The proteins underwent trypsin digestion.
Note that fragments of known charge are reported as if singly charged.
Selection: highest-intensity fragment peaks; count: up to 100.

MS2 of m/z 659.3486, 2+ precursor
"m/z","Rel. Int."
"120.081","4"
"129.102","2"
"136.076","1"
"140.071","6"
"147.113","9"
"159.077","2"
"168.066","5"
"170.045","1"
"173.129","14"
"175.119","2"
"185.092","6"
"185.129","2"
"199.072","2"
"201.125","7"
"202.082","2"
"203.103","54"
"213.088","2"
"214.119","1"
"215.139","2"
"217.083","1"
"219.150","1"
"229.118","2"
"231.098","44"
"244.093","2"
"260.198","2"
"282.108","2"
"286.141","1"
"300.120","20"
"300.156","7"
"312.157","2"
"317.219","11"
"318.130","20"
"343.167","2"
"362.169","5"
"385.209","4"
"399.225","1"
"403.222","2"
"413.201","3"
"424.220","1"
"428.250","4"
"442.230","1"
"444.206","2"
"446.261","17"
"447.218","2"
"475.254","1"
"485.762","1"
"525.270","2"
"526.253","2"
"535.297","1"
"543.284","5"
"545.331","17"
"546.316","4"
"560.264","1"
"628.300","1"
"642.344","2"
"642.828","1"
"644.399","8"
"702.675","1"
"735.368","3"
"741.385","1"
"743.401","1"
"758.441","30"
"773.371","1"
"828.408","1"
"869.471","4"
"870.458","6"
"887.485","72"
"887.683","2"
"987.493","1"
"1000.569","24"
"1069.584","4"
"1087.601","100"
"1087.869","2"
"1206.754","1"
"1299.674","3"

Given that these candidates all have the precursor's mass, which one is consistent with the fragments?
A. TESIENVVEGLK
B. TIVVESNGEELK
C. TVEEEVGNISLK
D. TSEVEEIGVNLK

TESIENVVEGLK, candidate A. b and y ions matched to peaks: 13 for A, 4 for B, 3 for C and 4 for D.

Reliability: 99%
Fragment ions:
* 129.102 = y1-H2O
* 147.113 = y1
* 173.129 = int(SI-CO)
* 199.072 = int(ES-H2O)
* 201.125 = int(SI)
* 203.103 = a2
* 213.088 = b2-H2O
* 214.119 = int(NV)
* 217.083 = int(ES)
* 229.118 = int(VE)
* 231.098 = b2
* 244.093 = int(EN)
* 260.198 = y2
* 286.141 = int(VEG)
* 300.120 = b3-H2O
* 300.156 = int(EGL)
* 317.219 = y3
* 318.130 = b3
* 385.209 = int(VVEG)
* 399.225 = int(VEGL)
* 413.201 = b4-H2O
* 428.250 = y4-H2O
* 442.230 = int(ENVV)
* 444.206 = int(SIEN)
* 446.261 = y4
* 535.297 = y10-H2O++
* 545.331 = y5
* 644.399 = y6
* 758.441 = y7
* 773.371 = b7
* 869.471 = y8-H2O
* 870.458 = y8-NH3
* 887.485 = y8
* 1000.569 = y9
* 1069.584 = y10-H2O
* 1087.601 = y10